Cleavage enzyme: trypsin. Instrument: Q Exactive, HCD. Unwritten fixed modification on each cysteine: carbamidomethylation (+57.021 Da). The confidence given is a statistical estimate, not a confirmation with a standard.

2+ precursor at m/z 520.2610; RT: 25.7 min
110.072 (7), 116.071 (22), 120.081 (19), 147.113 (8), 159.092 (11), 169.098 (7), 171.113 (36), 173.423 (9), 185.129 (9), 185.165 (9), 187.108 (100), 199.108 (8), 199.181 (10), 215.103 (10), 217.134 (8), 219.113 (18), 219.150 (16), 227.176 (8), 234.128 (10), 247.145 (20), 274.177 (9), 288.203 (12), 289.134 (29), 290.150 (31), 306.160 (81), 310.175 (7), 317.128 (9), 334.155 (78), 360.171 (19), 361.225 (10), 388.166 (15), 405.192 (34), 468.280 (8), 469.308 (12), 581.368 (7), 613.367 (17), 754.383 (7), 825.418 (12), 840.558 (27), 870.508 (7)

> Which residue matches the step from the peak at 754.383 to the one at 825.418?
They sit 71.035 apart, and that matches alanine (A) (residue mass 71.037).

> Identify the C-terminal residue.
K, that is, lysine.

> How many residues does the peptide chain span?
Number of residues: 9.

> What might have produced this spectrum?
- DVAALMEYK (prob. 0.98)

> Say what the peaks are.
mz,ion
147.113,y1
310.175,y2
754.383,y6
825.418,y7
215.103,b2
187.108,a2